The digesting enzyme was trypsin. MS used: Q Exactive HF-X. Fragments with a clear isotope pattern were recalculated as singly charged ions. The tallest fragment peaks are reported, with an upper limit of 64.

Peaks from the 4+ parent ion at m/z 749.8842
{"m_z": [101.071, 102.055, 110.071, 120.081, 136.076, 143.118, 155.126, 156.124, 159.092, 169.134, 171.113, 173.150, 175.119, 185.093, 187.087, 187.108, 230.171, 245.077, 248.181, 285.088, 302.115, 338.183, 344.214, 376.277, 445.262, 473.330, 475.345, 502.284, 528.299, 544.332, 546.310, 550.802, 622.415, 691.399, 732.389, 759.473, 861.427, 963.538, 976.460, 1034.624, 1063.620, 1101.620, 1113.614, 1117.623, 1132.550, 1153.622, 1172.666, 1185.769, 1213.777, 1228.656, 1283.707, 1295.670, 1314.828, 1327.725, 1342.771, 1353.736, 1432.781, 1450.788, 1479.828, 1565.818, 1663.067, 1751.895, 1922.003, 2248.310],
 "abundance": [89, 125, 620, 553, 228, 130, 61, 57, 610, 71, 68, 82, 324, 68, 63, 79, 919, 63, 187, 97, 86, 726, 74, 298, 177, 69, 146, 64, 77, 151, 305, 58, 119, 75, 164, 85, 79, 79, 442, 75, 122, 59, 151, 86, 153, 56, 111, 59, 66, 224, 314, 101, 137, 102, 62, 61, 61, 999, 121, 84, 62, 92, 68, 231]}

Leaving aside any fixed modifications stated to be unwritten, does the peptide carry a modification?
The answer is yes: a TMT 6/10/11-plex tag on the N-terminus and a TMT 6/10/11-plex tag on K16.

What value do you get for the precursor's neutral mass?
2995.508 Da; that is (m/z − 1.00728) times 4.

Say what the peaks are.
- y1 +R, 175.12
- y2 +Y, 338.18
- y7, 1153.62
- y9 +SL, 1353.74
- y10 +P, 1450.79
- y11 +D, 1565.82
- y12 +W, 1751.90
- y14 +GL, 1922.00
- b1 +[TMT6plex]-N, 344.21
- b2 +T, 445.26
- b3 +T, 546.31
- b4 +W, 732.39
- b5 +E, 861.43
- b6 +D, 976.46
- b8 +VG, 1132.55
- y10-H2O, 1432.78
- b3-H2O, 528.30
- int GL-CO, 143.12
- int GL, 171.11
- int PS, 185.09
- int ED, 245.08
- int WD, 302.12
- immonium Q, 101.07
- immonium E, 102.06
- immonium Y, 136.08
- immonium W, 159.09
- whole tag, 230.17

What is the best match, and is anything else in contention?
[TMT6plex]-NTTWEDVGLWDPSLTK[TMT6plex]NQDYR, 99%

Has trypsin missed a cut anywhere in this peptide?
1, namely after K16.

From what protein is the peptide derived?
Activity-dependent neuroprotector homeobox protein (ADNP, Q9H2P0), residues 50 to 70.

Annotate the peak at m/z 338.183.
The signal at m/z 338.183 is annotated y2: the last 2 residues (YR), charge 1+.